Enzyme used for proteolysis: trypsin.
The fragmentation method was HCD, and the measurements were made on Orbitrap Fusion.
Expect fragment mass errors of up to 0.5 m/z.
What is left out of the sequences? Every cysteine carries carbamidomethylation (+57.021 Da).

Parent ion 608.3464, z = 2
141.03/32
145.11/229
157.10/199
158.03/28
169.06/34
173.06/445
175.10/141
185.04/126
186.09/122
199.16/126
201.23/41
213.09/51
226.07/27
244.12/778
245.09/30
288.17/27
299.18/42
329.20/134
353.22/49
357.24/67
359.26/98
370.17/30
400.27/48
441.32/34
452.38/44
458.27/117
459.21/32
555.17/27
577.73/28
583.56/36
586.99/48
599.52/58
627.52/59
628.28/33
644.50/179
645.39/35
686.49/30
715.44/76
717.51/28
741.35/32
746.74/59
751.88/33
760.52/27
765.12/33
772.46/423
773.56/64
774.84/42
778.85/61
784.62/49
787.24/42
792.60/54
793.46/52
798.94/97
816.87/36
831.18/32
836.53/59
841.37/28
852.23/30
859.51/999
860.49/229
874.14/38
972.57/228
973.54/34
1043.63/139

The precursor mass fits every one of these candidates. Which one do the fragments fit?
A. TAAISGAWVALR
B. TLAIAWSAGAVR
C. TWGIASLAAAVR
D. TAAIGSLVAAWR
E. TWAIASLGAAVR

Choice A, TAAISGAWVALR. Matched b and y ions: 13 for A, 2 for B, 3 for C, 9 for D and 3 for E.

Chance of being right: 0.99
Ions assigned: 175.10 is y1, 288.17 is y2, 359.26 is y3, 458.27 is y4, 644.50 is y5, 715.44 is y6, 772.46 is y7, 859.51 is y8, 972.57 is y9, 1043.63 is y10, 173.06 is b2, 244.12 is b3, 357.24 is b4, 157.10 is y1-H2O, 441.32 is y4-NH3, 226.07 is b3-H2O, 145.11 is a2, 329.20 is a4, 459.21 is y4 isotope, 645.39 is y5 isotope, 773.56 is y7 isotope, 860.49 is y8 isotope, 973.54 is y9 isotope